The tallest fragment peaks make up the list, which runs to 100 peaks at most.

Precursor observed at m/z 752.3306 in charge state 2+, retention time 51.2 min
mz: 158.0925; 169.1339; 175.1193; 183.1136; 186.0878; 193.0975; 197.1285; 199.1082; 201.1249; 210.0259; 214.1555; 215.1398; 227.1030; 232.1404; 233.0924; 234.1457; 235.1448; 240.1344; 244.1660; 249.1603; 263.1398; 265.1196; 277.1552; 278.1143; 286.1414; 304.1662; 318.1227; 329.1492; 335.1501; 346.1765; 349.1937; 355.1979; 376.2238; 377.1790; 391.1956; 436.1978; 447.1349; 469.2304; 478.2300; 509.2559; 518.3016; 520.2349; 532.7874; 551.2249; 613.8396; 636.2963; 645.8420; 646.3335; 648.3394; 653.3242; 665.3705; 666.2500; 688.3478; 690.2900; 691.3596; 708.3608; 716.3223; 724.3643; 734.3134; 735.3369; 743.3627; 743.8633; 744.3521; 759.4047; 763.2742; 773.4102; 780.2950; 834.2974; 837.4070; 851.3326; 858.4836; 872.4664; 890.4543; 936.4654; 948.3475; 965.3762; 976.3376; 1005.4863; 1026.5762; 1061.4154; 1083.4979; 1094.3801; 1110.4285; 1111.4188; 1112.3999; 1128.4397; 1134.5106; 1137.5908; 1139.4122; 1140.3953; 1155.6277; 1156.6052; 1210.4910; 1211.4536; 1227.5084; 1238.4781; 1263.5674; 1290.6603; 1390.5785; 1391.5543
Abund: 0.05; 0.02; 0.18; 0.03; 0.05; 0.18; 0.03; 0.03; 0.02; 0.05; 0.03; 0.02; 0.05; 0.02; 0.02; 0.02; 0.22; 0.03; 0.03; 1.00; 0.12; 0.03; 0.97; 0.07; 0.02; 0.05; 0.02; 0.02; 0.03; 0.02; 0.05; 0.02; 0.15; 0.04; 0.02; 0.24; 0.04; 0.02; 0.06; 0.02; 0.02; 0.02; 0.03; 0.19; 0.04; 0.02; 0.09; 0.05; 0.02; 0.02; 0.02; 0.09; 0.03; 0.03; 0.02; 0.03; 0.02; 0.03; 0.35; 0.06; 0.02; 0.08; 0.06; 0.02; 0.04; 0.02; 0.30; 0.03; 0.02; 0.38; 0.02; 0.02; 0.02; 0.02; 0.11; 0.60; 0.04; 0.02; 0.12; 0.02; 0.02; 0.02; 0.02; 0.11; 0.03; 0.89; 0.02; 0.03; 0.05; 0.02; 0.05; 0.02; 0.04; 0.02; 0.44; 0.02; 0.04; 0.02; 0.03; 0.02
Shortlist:
1. LYVYNANDDTC(cam)R 99%
Modified residues: carbamidomethylation on C11
Molecular formula: C63H94N18O23S
Monoisotopic mass: 1502.6460 Da
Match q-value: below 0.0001
Species: Bombyx mori
Measured neutral mass: 1502.647 Da
Fragment annotation: y1-NH3+ (158.0925) | y1+ (175.1193) | internal NA (186.0878) | internal YV-CO (235.1448) | a2+ (249.1603) | internal YV (263.1398) | b2+ (277.1552) | internal YN (278.1143) | y2-NH3+ (318.1227) | y2+ (335.1501) | b3+ (376.2238) | y3+ (436.1978) | y4+ (551.2249) | b5+ (653.3242) | y5+ (666.2500) | b6+ (724.3643) | y6-NH3+ (763.2742) | y6+ (780.2950) | y7+ (851.3326) | y8-NH3+ (948.3475) | y8+ (965.3762) | y9-H2O+ (1110.4285) | y9-NH3+ (1111.4188) | y9+ (1128.4397) | y10-NH3+ (1210.4910) | y10+ (1227.5084) | y11+ (1390.5785)

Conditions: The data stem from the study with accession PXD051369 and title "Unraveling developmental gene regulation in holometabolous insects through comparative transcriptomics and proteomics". Species sampled: Bombyx mori. Conditions of this sample: material: whole animal; time: pupa, day 3 post-pupation; stage: pupa. Proteolysis was carried out with trypsin. Instrument = Orbitrap Exploris 480; fragmentation = HCD.